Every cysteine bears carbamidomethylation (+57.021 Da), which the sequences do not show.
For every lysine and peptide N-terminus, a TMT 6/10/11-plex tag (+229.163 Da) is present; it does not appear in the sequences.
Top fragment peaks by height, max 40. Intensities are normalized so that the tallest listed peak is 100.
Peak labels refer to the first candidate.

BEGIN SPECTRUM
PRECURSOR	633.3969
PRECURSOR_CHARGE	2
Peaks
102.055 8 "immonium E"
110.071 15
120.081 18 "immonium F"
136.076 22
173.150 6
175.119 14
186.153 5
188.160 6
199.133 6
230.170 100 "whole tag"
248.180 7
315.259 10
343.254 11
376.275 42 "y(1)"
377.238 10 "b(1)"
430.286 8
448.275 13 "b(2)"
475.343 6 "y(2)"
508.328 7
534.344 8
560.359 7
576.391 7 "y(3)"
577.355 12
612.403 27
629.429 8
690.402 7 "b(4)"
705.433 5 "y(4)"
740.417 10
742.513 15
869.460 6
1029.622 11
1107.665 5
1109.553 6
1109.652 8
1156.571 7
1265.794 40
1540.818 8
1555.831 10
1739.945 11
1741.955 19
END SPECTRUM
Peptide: FAIETVK
Estimated confidence: confident
Mods: only the fixed ones
Chemical formula: C54[13C]8H102N10[15N]2O15
Cleavages seen: 6 of 6
From protein: Poly(A) RNA polymerase, mitochondrial (MTPAP, Q9NVV4)
Protein positions: 549-555

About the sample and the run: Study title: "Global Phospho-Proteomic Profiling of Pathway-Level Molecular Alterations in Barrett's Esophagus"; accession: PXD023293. Organism(s): Homo sapiens. The sample: material: esophageal biopsy; multiplexed: Barrett's esophagus, paired adjacent normal and non-Barrett's control biopsies. Protein cleavage by trypsin. The instrument used was Q Exactive HF-X. Peaks come from MaxQuant's processed lists, in which most multiply charged fragments are given as 1+.